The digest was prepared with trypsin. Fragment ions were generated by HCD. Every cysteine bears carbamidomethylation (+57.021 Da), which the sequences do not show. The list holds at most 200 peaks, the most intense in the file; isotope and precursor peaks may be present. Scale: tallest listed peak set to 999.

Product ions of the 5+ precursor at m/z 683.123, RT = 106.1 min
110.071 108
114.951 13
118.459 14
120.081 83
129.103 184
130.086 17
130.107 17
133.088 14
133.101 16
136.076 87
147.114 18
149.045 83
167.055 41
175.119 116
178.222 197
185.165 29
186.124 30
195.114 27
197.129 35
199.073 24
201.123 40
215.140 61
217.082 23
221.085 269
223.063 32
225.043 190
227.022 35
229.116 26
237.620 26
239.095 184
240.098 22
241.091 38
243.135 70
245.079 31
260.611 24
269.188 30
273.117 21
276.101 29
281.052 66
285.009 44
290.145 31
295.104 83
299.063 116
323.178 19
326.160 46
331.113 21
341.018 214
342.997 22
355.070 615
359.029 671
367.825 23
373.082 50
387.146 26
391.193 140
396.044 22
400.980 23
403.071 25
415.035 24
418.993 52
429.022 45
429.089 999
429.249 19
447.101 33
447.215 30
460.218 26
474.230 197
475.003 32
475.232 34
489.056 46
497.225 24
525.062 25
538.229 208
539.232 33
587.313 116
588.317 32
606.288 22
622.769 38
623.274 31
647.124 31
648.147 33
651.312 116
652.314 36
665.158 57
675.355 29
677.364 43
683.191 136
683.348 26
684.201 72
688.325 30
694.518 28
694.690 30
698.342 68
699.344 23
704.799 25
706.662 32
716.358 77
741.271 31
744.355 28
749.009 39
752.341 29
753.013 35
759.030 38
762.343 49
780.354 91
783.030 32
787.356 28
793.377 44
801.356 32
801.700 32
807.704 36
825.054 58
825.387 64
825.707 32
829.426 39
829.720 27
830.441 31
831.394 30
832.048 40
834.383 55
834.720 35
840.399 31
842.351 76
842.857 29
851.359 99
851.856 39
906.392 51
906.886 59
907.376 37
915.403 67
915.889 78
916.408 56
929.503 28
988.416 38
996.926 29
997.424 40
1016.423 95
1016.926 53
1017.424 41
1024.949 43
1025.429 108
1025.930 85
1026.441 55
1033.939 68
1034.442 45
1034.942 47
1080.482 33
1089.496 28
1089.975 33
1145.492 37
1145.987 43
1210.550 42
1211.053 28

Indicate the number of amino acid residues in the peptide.
The peptide has 27 residues.

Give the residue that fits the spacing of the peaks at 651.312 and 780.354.
The gap equals 129.042 and corresponds to glutamate (E), which has a residue mass of 129.043.

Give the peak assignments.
{"538.229": "y4", "474.230": "y4-CH4SO", "391.193": "y3", "175.119": "y1", "587.313": "y5-CH4SO", "651.312": "y5", "110.071": "immonium H", "1025.429": "b16 2+", "851.359": "b13 2+", "1016.423": "b16-H2O 2+", "780.354": "y6", "136.076": "immonium Y", "1025.930": "b16 2+ isotope", "120.081": "immonium F", "716.358": "y6-CH4SO", "842.351": "b13-H2O 2+", "915.403": "b14 2+", "906.886": "b14-H2O 2+ isotope", "1026.441": "b16 2+ 2nd isotope", "1016.926": "b16-H2O 2+ isotope", "906.392": "b14-H2O 2+", "762.343": "y6-H2O", "326.160": "y5 2+", "1210.550": "b19 2+", "1017.424": "b16-H2O 2+ 2nd isotope", "997.424": "b15 2+ isotope", "851.856": "b13 2+ isotope", "988.416": "b15-NH3 2+", "622.769": "b10-H2O 2+", "652.314": "y5 isotope", "475.232": "y4-CH4SO isotope", "539.232": "y4 isotope", "1080.482": "b17-H2O 2+", "588.317": "y5-CH4SO isotope", "623.274": "b10-H2O 2+ isotope", "840.399": "b20 3+", "245.079": "b2", "741.271": "b6", "290.145": "y2", "447.215": "y7 2+", "842.857": "b13-H2O 2+ isotope", "996.926": "b15 2+", "1211.053": "b19 2+ isotope", "1089.496": "b17 2+", "704.799": "b11-NH3 2+", "260.611": "y4-H2O 2+", "217.082": "a2", "273.117": "y2-NH3"}

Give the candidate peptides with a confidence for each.
EDTEEHHLRDYFEQYGKIEVIEIM[+15.9949]TDR, probability 99%

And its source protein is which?
Heterogeneous nuclear ribonucleoprotein A1 (HNRNPA1, P09651, Homo sapiens), residues 114 to 140 (not unique: other genes encoding it, 4).

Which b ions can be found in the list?
b2, b6, b13, b14, b15, b16, b17, b19 and b20.

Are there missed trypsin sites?
2, after R9 and K17.

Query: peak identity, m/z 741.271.
For m/z 741.271, the assignment is b6: the first 6 residues (EDTEEH), charge 1+.